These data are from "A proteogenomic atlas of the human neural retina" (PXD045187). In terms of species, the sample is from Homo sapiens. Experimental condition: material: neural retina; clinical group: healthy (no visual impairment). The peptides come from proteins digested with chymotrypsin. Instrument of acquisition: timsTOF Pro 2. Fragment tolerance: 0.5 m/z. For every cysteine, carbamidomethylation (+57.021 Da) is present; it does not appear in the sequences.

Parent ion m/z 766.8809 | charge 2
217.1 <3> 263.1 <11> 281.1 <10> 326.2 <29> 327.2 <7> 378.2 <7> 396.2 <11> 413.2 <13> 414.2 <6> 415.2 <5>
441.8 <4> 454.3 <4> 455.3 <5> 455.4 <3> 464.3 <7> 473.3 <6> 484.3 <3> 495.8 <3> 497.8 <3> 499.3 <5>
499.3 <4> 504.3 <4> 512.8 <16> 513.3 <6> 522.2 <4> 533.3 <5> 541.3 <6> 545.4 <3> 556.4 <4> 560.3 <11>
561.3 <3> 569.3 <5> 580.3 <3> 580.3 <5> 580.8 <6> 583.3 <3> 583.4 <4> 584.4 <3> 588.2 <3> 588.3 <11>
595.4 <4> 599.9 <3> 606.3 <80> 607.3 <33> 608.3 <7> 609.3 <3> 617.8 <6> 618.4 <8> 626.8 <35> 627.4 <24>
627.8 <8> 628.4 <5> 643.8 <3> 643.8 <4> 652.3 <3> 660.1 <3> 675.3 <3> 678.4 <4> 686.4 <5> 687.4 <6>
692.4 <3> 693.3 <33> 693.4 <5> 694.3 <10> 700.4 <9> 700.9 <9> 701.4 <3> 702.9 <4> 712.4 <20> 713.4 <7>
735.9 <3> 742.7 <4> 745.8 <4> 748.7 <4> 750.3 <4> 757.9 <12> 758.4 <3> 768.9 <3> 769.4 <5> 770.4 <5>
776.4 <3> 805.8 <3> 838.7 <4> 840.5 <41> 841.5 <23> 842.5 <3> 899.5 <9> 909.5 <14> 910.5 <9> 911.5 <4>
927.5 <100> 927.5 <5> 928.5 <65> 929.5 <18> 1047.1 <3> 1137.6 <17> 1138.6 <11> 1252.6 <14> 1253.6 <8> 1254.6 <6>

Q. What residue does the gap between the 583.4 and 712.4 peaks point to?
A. Observed difference: 129.0. Matching residue: glutamate (E). Residue mass: 129.0.

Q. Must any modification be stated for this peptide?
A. None.

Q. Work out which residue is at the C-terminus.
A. It is aspartate (D).

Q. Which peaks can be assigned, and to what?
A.
- 281.1: y2
- 396.2: y3
- 606.3: y5
- 693.3: y6
- 454.3: b4
- 583.4: b5
- 712.4: b6
- 769.4: b7
- 840.5: b8
- 927.5: b9
- 512.8: b10++
- 1137.6: b11
- 1252.6: b12
- 626.8: b12++
- 700.4: b13++
- 263.1: y2-H2O
- 378.2: y3-H2O
- 588.3: y5-H2O
- 909.5: b9-H2O
- 899.5: a9
- 757.9: parent-H2O++
- 607.3: y5 M+1
- 713.4: b6 M+1
- 841.5: b8 M+1
- 1138.6: b11 M+1
- 1253.6: b12 M+1

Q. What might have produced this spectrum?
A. ALLREEGASPLDFD
Certainty: near certain, 99%

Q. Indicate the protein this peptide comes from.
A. Vesicle-fusing ATPase (NSF, P46459), residues 731 to 744.

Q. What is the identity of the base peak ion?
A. m/z 927.5 is labelled b9, which refers to the first 9 residues (ALLREEGAS), charge 1+.